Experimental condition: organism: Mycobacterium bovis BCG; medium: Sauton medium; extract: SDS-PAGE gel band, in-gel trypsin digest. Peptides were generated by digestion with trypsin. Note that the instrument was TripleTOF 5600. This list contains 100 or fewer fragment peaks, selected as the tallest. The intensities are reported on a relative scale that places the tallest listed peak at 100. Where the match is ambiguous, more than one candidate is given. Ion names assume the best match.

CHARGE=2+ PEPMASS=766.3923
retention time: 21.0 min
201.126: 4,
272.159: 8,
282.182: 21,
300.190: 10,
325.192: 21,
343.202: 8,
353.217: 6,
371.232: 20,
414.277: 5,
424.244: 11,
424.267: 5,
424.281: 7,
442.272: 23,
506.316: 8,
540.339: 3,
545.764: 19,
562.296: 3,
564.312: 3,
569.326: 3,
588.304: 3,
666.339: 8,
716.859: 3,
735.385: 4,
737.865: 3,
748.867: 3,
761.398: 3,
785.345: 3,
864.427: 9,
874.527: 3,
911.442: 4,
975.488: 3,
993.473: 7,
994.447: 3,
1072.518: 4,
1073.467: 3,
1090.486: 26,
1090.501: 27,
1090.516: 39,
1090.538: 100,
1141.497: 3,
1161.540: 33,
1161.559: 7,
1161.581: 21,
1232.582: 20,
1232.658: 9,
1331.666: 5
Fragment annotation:
| m/z | ion |
|---|---|
| 506.316 | y4 |
| 735.385 | y6 +ND |
| 864.427 | y7 +E |
| 993.473 | y8 +E |
| 1090.516 | y9 +P |
| 545.764 | y9^2+ |
| 1161.559 | y10 +A |
| 1232.582 | y11 +A |
| 1331.666 | y12 +V |
| 666.339 | y12^2+ |
| 716.859 | y13^2+ +T |
| 201.126 | b2 +VT |
| 300.190 | b3 +V |
| 371.232 | b4 +A |
| 442.272 | b5 +A |
| 911.442 | b9 |
| 1072.518 | y9-H2O |
| 282.182 | b3-H2O |
| 353.217 | b4-H2O |
| 343.202 | int(TVAA) |
Candidate peptides:
- VTVAAPEENDAFLR: firm
PTMs: none; Molecular formula: C67H106N18O23; Calculated mass: 1530.7678 Da; Precursor mass error: +1.5 ppm; Share of listed intensity explained: 42%; Bond coverage: 10 of 13; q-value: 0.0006; Neutral mass: 1530.770 Da; Order taken from the database: A11-R14